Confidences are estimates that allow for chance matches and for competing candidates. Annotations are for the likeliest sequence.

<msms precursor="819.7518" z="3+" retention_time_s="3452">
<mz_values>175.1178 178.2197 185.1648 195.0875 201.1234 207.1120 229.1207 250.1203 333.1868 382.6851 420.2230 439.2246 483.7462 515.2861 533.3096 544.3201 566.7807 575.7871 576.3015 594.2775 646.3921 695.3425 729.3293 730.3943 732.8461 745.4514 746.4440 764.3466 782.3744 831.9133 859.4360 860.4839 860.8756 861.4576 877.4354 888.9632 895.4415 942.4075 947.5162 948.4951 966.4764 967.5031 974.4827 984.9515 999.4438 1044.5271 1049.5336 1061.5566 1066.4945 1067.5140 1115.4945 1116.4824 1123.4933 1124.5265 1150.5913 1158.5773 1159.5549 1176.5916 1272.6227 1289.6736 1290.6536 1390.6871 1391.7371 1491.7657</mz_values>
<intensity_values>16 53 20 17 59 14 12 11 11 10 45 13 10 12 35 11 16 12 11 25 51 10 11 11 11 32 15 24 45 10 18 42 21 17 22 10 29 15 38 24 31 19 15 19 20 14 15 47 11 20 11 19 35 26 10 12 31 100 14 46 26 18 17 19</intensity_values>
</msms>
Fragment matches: 1176.5916 y(11), 201.1234 VT internal, 646.3921 y(6), 1061.5566 y(10), 1289.6736 y(12), 420.2230 y(4), 860.4839 y(8), 947.5162 y(9), 533.3096 y(5), 745.4514 y(7), 966.4764 b(10), 1159.5549 y(11)-NH3, 895.4415 b(9), 594.2775 b(6), 764.3466 b(8)-H2O, 877.4354 b(9)-H2O, 1067.5140 b(11), 1491.7657 y(14), 195.0875 b(2), 175.1178 y(1), 1049.5336 b(11)-H2O, 1044.5271 y(10)-NH3, 1272.6227 y(12)-NH3, 439.2246 b(9)-H2O++, 515.2861 y(5)-H2O, 1158.5773 y(11)-H2O, 575.7871 b(12)-H2O++, 333.1868 y(3), 483.7462 b(10)++
Possible peptides:
* GHGGWVTSLATTLDNSDVLLSASR (99%)
Modifications: none
Chemical formula: C105H169N31O37
Monoisotopic mass: 2456.2296 Da
Error: +1.6 ppm
Matched intensity: 58%
Bond coverage: 16 of 23
Residues the ladder does not order: G1-H2, G3-V6, T7-L9, A22-S23

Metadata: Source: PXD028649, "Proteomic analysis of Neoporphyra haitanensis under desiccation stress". The material is from Pyropia haitanensis. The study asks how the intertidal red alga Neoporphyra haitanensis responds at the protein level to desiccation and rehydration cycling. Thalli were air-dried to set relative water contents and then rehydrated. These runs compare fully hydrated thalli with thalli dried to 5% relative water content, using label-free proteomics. Conditions of this sample: material: thalli; treatment: desiccation to 5% relative water content. Proteins were subjected to digestion with trypsin. Mass spectrometer Orbitrap Fusion Lumos, fragmentation HCD.